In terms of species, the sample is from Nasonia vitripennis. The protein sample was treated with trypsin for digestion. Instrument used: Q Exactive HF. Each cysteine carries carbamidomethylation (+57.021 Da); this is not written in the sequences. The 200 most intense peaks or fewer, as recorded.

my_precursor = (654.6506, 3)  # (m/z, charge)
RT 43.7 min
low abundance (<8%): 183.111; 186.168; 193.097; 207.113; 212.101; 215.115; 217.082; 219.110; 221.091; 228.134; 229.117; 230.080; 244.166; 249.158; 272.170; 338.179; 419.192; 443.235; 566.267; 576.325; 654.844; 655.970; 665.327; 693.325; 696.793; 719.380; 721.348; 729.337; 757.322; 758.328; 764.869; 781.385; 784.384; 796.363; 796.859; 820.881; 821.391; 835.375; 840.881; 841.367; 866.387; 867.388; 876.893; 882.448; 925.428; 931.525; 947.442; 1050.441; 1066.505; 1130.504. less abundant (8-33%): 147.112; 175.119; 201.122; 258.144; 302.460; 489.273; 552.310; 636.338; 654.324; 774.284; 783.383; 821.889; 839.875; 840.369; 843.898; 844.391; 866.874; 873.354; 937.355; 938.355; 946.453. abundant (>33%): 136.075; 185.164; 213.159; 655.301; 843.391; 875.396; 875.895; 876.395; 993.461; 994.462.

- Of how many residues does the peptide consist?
  The peptide is 17 residues long.

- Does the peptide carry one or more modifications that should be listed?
  Yes, it is modified: oxidation on M7.

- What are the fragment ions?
  y1 at 175.119, y4 at 552.310, y6 at 781.385, y8 at 993.461, y9 at 1130.504, y13++ at 796.363, y14++ at 839.875, y15++ at 875.396, b2 at 213.159, y15-CH4SO++ at 843.391, y15-H2O++ at 866.387, y15-NH3++ at 866.874, b15-NH3++ at 835.375, a2 at 185.164, internal SL-H2O at 183.111, internal SL at 201.122, internal VAS at 258.144, imm. Y at 136.075, a2 isotope at 186.168, y13++ isotope at 796.859, y14++ isotope at 840.369, y15-CH4SO++ isotope at 843.898, y15++ isotope at 875.895, y15++ 2nd isotope at 876.395, y15++ 3rd isotope at 876.893, y8 isotope at 994.462

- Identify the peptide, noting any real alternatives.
  LVASSLM(ox)NHPDNDYLTR (99%)

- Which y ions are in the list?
  y1, y4, y6, y8, y9, y13, y14 and y15.

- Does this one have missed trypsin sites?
  No missed sites.